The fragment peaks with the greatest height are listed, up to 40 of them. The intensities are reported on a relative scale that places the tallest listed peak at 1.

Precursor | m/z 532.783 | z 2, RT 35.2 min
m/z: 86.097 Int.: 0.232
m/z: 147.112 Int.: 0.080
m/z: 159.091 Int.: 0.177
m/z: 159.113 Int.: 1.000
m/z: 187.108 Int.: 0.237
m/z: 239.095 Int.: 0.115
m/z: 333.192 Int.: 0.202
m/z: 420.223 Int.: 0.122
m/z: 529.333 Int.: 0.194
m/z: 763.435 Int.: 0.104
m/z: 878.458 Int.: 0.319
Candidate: SVDSFPATLK (strong)
Molecular formula: C48H77N11O16 | Bonds covered: 4 of 9 | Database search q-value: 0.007 | Observed mass: 1063.551 Da
Fragment ions:
159.113 a2
878.458 y8
187.108 b2
86.097 L/I immonium
529.333 y5
763.435 y7
147.112 y1

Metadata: Source organism: Saccharomyces cerevisiae. The study tests whether N-terminal acetyltransferases NatA, NatB and NatC bind translating ribosomes that make specific sets of proteins, especially mitochondrial precursors for NatC. Protein A-tagged catalytic subunits (Ard1p, Nat3p, Mak3p) were immunoprecipitated by selective translating ribosome affinity purification, with an untagged strain as control. Co-purified proteins were identified by label-free LC-MS/MS in two independent experiments. Sample conditions: strain: BY4741; material: cells; genotype: NAT3-protein A tagged; treatment: bait Nat3p (NatB); extract: IgG affinity purification of translating ribosomes (sel-TRAP). enzyme=trypsin. Instrument used: Q Exactive. Fragmentation used: HCD.